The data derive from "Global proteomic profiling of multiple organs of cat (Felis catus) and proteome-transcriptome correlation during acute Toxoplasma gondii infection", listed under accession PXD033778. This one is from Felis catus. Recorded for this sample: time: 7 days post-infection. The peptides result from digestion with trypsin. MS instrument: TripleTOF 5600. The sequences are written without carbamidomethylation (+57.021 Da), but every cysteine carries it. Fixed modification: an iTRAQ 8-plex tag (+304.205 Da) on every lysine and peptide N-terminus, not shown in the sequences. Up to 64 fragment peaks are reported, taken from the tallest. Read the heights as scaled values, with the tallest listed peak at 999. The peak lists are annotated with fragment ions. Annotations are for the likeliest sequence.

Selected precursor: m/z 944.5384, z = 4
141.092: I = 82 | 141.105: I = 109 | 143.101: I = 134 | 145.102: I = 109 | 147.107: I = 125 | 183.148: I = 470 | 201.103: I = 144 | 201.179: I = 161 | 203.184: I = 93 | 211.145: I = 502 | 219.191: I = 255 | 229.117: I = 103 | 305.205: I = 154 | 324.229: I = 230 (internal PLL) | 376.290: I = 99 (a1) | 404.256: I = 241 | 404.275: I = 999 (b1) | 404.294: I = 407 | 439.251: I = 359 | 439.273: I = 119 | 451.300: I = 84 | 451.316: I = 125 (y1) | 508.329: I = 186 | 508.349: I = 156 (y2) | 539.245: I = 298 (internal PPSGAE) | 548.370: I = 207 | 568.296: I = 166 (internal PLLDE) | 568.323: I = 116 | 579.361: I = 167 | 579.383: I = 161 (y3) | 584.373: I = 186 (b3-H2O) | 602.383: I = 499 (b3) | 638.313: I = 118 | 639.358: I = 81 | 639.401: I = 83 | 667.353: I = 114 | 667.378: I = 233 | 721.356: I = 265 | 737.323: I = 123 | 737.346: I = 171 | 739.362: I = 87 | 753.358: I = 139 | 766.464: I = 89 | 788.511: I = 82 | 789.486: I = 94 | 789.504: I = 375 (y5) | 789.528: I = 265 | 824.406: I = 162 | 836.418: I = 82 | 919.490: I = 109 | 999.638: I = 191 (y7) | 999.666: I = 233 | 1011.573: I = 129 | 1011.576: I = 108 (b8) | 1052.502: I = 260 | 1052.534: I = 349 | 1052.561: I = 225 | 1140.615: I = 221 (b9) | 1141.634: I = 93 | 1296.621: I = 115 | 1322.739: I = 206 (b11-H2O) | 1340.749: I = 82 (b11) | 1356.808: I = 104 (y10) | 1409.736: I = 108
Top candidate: VPTPPSGAEVTLAEVPLLDEVVEEPLPLAGK, fairly confident, 90%
Modifications: only the fixed ones
Mass error: +2.0 ppm
Intensity explained: 34%
Backbone bonds with an ion: 11 of 30
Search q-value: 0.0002
From protein: ADF-H domain-containing protein (DBN1, A0ABI7Y6Y9)
Location: 544-574
Stretches of unproven order: P2-T3, P4-A8, V10-T11, L12-V21, V22-E24, P25-L26, P27-L28